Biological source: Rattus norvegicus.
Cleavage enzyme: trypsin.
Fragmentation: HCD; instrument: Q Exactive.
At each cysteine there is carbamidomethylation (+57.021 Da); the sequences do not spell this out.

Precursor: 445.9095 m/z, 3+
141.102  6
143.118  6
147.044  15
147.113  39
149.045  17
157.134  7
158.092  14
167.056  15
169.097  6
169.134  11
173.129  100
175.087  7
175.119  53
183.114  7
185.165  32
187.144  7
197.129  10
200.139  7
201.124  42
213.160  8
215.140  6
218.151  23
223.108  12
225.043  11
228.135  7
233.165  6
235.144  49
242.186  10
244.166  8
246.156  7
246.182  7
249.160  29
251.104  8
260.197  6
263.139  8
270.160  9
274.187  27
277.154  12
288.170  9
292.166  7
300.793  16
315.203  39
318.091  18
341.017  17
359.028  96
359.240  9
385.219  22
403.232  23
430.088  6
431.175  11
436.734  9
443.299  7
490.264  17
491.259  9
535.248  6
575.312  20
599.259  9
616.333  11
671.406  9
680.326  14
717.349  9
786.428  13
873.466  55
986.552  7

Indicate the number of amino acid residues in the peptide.
The peptide has 12 residues.

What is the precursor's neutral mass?
First m/z − 1.00728, then × 3: 1334.707 Da.

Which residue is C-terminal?
Lysine (K)

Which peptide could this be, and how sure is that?
VYSLSDDLKPAK (very high, 99%)

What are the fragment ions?
873.466: y8
235.144: a2
201.124: y2-NH3
147.113: y1
315.203: y3
218.151: y2
318.091: internal SDD
786.428: y7
431.175: internal LSDD
671.406: y6
263.139: b2
443.299: y4
986.552: y9
200.139: y2-H2O